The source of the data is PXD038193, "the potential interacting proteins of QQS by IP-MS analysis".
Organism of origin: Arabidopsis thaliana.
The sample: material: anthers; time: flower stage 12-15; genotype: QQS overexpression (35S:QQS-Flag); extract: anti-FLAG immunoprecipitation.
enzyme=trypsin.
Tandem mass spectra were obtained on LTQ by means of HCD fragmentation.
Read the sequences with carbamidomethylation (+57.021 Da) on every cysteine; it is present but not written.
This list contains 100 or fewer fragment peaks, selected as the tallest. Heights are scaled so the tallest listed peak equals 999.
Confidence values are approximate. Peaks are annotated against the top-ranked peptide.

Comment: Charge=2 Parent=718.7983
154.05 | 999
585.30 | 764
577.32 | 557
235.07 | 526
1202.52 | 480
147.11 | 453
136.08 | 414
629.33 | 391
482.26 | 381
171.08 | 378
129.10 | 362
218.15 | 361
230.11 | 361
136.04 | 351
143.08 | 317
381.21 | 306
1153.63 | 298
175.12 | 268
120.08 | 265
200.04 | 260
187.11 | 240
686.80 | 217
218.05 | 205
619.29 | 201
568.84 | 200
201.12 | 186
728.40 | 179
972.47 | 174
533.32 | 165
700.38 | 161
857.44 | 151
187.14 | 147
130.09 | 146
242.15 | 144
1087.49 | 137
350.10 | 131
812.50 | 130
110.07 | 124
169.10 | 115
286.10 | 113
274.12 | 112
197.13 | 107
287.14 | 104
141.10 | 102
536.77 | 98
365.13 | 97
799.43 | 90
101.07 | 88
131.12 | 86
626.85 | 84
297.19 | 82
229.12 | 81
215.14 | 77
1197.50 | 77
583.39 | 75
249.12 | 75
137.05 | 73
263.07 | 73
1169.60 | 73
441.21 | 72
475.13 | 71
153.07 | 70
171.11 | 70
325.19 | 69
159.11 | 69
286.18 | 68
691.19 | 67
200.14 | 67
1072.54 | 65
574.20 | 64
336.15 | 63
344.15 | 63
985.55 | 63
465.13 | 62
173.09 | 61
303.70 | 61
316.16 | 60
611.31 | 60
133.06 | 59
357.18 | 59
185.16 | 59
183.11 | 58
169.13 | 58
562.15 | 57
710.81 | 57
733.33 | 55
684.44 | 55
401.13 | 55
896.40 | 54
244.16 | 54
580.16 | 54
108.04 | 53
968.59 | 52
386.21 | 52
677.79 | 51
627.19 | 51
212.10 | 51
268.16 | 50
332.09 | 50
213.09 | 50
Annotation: 120.08: imm. F | 129.10: y1-H2O | 130.09: y1-NH3 | 136.08: imm. Y | 147.11: y1 | 171.08: b2-CH4SO | 200.14: y2-H2O | 201.12: y2-NH3 | 218.15: y2 | 235.07: b2 | 286.10: b3-CH4SO | 332.09: b3-H2O | 336.15: TYA internal | 344.15: DEV internal | 350.10: b3 | 381.21: y3 | 401.13: b4-CH4SO | 465.13: b4 | 475.13: DDDE internal | 482.26: y4 | 562.15: b5-H2O | 580.16: b5 | 611.31: y5-H2O | 629.33: y5 | 686.80: precursor-CH4SO(2+) | 691.19: b6-H2O | 728.40: y6 | 857.44: y7 | 972.47: y8 | 1087.49: y9 | 1202.52: y10
ID: SM[+15.9949]DDDEVFTYAK - 99%
Modified residues: oxidation on M2; Calculated monoisotopic mass: 1435.5813 Da; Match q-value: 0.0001